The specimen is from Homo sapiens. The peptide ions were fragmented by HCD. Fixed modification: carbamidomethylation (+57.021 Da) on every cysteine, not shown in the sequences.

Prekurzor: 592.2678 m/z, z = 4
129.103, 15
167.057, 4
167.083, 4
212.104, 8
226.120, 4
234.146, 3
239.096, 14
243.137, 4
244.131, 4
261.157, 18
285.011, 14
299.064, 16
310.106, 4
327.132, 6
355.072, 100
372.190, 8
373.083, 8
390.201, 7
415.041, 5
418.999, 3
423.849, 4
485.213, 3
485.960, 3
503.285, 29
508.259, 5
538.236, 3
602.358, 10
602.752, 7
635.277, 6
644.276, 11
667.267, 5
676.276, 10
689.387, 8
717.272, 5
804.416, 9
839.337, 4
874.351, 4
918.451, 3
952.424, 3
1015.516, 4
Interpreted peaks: 261.157 (y2+) | 390.201 (y3+) | 503.285 (y4+) | 602.358 (y5+) | 689.387 (y6+) | 804.416 (y7+) | 918.451 (y8+) | 1015.516 (y9+) | 508.259 (y9++) | 717.272 (b6+) | 538.236 (b9++) | 602.752 (b10++) | 676.276 (b11++) | 839.337 (b14++) | 129.103 (y1-H2O+) | 244.131 (y2-NH3+) | 372.190 (y3-H2O+) | 667.267 (b11-H2O++) | 874.351 (b15-NH3++) | 327.132 (internal-PND)
Leading candidate: DDKENDKTEEM[+15.9949]PNDSVLENK, secure
Modifications: oxidation on M11; Monoisotopic mass: 2365.0227 Da; Observed mass: 2365.042 Da; Stretches of unproven order: D1-D6, K7-E9, N19-K20